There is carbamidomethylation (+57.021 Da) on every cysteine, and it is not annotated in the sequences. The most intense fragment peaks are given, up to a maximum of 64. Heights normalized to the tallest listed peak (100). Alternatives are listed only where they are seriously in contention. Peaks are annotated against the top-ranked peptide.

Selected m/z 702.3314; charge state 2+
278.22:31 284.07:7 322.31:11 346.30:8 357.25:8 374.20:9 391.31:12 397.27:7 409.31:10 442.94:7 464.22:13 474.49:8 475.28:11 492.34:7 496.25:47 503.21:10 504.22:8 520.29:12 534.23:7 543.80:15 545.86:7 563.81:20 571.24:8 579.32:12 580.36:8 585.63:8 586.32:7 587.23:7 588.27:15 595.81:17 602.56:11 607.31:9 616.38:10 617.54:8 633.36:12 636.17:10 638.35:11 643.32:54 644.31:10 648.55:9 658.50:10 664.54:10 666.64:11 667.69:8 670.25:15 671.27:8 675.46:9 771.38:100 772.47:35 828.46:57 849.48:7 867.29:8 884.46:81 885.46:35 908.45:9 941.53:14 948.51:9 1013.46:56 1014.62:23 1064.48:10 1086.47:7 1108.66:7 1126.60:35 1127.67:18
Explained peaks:
* 278.22 = b2
* 322.31 = y2 or y5^2
* 374.20 = b3-NH3
* 391.31 = b3
* 409.31 = y3
* 442.94 = y7^2
* 492.34 = a4
* 496.25 = y4
* 503.21 = b4-NH3
* 520.29 = b4
* 563.81 = y9^2
* 616.38 = b5-NH3
* 633.36 = b5
* 643.32 = y5
* 644.31 = y5 iso1
* 771.38 = y6
* 772.47 = y6 iso1
* 884.46 = y7
* 885.46 = y7 iso1
* 908.45 = b7
* 1013.46 = y8
* 1014.62 = y8 iso1
* 1064.48 = b9-H2O
* 1108.66 = y9-H2O
* 1126.60 = y9
* 1127.67 = y9 iso1
Best hit: YNLELQM[+15.9949]SSFR [0.99]
Chemical formula: C61H94N16O20S; Calculated monoisotopic mass: 1402.6551 Da; Error: -4.9 ppm; Cleavages seen: 7 of 10; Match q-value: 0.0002; Measured neutral mass: 1402.648 Da; Order not fixed by the main ion series: Y1-N2, S9-R11

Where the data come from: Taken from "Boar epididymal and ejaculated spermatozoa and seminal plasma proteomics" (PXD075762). Species: Sus scrofa domesticus. Sample conditions: strain: Pietrain; material: ejaculated spermatozoa; health: mature fertile; fraction: gel band 3; extract: SDS extraction, SDS-PAGE in-gel tryptic digest. Protein cleavage by trypsin. How were the spectra acquired? On LTQ Orbitrap Velos, using CID. Low-resolution MS/MS; allow 0.5 m/z on fragment masses.